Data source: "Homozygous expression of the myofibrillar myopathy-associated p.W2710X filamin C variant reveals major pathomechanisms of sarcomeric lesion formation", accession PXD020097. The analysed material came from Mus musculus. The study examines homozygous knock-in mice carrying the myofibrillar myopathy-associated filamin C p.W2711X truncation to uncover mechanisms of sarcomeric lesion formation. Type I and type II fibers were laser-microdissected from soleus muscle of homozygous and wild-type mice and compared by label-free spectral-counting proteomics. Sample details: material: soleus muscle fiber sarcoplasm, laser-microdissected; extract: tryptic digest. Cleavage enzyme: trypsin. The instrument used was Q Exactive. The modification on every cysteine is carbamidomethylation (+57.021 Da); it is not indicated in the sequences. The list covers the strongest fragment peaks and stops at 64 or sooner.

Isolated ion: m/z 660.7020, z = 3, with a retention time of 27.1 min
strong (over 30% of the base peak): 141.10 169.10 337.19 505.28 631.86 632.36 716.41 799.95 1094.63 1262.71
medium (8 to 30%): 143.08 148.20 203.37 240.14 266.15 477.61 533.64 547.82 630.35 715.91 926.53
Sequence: AAAPAPAPAPAPAPAKPKEEK (fairly confident, 90%)
PTMs: none
Molecular formula: C90H146N24O26
Bond coverage: 7 of 20
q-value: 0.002
Protein match: Myosin light chain 1/3, skeletal muscle isoform (Myl1, P05977)
Protein's organism: Mus musculus
Precursor neutral mass: 1979.084 Da
Residues whose order the peaks leave open: A3-A5, P6-A7, P8-A9, P10-A11, P12-A13, P14-K16, P17-K21
Peak assignments: 143.08: b2 | 240.14: int(AAP) | 266.15: int(PAP) | 337.19: int(APAP) | 505.28: int(PAPAPA) | 547.82: y10^2 | 630.35: y5 | 631.86: y12^2 | 632.36: y12^2 M+1 | 715.91: y14^2 | 799.95: y16^2 | 926.53: y8 | 1094.63: y10 | 1262.71: y12